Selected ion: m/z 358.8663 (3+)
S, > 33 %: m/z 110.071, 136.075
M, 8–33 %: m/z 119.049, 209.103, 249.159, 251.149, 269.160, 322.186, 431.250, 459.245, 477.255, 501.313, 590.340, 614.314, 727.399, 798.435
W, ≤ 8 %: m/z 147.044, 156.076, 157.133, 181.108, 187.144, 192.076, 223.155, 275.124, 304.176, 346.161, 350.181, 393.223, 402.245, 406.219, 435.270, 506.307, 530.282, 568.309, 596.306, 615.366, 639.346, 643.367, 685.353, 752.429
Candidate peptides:
1. YLAHLAHHL: 99%
Modifications: none; Precursor mass error: +0.0 ppm; Bonds covered: 6 of 8; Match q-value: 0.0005; From protein: Nucleolar protein 6 (NOL6, Q9H6R4); Precursor neutral mass: 1073.577 Da
Annotated peaks: 136.08 -> Y immonium, 110.07 -> H immonium, 269.16 -> y2, 322.19 -> int. LAH, 727.40 -> y6, 209.10 -> int. AH, 590.34 -> y5, 459.25 -> y4-H2O, 798.44 -> y7, 477.26 -> y4, 251.15 -> y2-H2O, 249.16 -> a2, 406.22 -> y3, 181.11 -> int. AH-CO, 275.12 -> int. HH, 393.22 -> int. AHLA, 346.16 -> int. AHH, 435.27 -> int. LAHL

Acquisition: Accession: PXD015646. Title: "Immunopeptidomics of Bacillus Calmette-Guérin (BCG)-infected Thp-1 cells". Conditions of this sample: organism: Homo sapiens infected with Mycobacterium bovis BCG; strain: THP-1; material: macrophage-like cells (PMA-differentiated); treatment: infection with BCG-GFP; extract: HLA class I-bound peptides (W6/32 immunoprecipitation); fraction: pooled odd HPLC fractions. These are peptides measured without any protease digest. Spectrometer: Orbitrap Fusion Lumos.